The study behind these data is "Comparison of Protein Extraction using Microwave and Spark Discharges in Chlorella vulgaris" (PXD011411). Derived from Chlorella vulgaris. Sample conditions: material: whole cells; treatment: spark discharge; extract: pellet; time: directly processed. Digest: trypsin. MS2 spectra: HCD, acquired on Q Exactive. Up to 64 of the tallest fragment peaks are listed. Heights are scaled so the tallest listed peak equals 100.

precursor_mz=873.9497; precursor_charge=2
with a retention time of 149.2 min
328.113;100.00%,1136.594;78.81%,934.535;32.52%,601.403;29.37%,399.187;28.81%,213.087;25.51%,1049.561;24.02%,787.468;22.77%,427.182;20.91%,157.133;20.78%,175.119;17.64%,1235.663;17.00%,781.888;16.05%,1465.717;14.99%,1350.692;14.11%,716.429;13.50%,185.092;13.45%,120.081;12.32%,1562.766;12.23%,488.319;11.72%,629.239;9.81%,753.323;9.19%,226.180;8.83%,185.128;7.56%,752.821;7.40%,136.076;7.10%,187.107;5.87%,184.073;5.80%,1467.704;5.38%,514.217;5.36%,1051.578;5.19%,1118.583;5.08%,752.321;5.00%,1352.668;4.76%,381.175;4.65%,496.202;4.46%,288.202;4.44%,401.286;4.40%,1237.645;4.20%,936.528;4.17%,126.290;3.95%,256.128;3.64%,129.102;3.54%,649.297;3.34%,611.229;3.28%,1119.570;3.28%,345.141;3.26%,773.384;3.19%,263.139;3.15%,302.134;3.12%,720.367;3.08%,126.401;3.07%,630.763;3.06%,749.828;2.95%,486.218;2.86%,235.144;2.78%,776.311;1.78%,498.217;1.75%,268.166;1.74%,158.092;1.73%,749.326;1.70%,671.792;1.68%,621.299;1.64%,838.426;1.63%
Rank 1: ALPDDVSDFADLSLLR, very high
Chemical formula: C77H123N19O27
Precursor mass error: +0.7 ppm
Share of listed intensity explained: 77%
Backbone bonds with an ion: 15 of 15
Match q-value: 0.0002
Protein's organism: Chlorella vulgaris
Precursor neutral mass: 1745.885 Da
Peak labels:
ion	m/z
imm F	120.081
a2	157.133
y1-NH3	158.092
y1	175.119
int. PD-CO	185.092
b2	185.128
int. VS	187.107
int. PD	213.087
y2	288.202
int. DVS	302.134
int. PDD	328.113
y3	401.286
int. PDDV	427.182
y4	488.319
int. PDDVS	514.217
y5	601.403
int. PDDVSD	629.239
y6	716.429
y14++	781.888
y7	787.468
y15++	838.426
y8	934.535
y9	1049.561
y10-H2O	1118.583
y10-NH3	1119.570
y10	1136.594
y11	1235.663
y12	1350.692
y13	1465.717
y14	1562.766